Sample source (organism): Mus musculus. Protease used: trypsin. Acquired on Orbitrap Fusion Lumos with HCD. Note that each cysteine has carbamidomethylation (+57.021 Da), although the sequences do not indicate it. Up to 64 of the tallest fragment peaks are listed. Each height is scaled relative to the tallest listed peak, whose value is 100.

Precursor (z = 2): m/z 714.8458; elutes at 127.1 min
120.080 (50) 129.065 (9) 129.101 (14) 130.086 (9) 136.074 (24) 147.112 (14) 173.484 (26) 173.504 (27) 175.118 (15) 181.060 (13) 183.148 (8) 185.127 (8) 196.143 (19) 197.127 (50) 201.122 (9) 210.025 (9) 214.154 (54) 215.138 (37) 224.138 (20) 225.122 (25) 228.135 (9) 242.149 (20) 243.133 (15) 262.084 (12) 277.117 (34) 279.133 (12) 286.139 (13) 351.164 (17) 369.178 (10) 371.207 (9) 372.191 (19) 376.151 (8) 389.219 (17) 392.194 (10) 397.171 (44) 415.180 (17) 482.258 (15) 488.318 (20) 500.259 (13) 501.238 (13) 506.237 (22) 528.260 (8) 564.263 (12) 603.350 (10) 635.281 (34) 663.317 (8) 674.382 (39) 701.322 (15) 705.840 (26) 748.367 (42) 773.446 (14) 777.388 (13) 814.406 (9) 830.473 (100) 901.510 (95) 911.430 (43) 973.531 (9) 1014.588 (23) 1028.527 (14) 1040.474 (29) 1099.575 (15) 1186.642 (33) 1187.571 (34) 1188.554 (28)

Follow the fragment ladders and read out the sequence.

For the precursor at m/z 714.8458 in charge state 2+, the neutral mass is 1427.677 Da.

In the y series, reading runs from the C-terminus and begins at water plus a proton (19.018):
y1 147.112: +128.094 = K
y3 392.194: +245.082 = a gap that may be M + N (this step gives no order)
y4 506.237: +114.043 = N
y5 635.281: +129.044 = E
y6 748.367: +113.086 = L/I
y7 911.430: +163.063 = Y
y8 1040.474: +129.044 = E
What is left from the last y ion to MH+: 388.21 = an unread stretch

b-ion series, N-terminus onward, starting at 1.007 (a proton):
b2 242.149: +241.142 = a gap that may be L/I + Q (this step gives no order)
b3 389.219: +147.070 = F

Putting the steps together: (241.142 Da)FEYLEN(245.082 Da)K. This is not a full sequence. L is written for L/I.

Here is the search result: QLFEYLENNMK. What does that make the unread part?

QL weighs 241.143, for the gap of 241.142.
NM weighs 245.083, for the gap of 245.082.
Whole peptide: calculated 1427.676 Da, measured 1427.677.

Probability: 0.99
Peaks accounted for: y(1) = 147.11; y(3) = 392.19; y(4) = 506.24; y(5) = 635.28; y(6) = 748.37; y(7) = 911.43; y(8) = 1040.47; b(2) = 242.15; b(3) = 389.22; y(1)-H2O = 129.10; y(1)-NH3 = 130.09; b(2)-H2O = 224.14; b(2)-NH3 = 225.12; b(3)-H2O = 371.21; b(3)-NH3 = 372.19; b(4)-H2O = 500.26; b(4)-NH3 = 501.24; b(5)-H2O = 663.32; b(6)-NH3 = 777.39; a(2) = 214.15; precursor-H2O^2 = 705.84; immonium F = 120.08; immonium Y = 136.07